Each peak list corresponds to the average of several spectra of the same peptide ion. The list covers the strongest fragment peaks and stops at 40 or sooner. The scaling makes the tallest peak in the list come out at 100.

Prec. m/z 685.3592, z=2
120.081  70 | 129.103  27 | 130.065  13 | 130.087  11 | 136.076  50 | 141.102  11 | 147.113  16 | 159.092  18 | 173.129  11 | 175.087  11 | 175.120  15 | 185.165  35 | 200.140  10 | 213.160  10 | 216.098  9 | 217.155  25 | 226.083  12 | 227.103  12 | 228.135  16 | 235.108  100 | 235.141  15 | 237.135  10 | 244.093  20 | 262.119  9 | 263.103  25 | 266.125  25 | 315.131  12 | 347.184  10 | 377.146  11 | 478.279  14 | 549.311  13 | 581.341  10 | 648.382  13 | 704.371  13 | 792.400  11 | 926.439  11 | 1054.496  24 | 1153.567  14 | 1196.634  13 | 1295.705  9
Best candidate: DFNEALVHQVVV - firm, 99%
Mods: none
Calculated mass: 1368.7038 Da
Protein: Large ribosomal subunit protein uL4 (rplD, P60723)
Residues: 22-33
Fragment assignments: F immonium (120.081) | y2 (217.155) | a2 (235.108) | b2 (263.103) | NEA internal (315.131) | b3 (377.146) | LVHQ internal (478.279) | y5 (581.341) | b8 (926.439) | b9 (1054.496) | b10 (1153.567)

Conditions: Species of origin: Escherichia coli. Precursor fragmentation: HCD.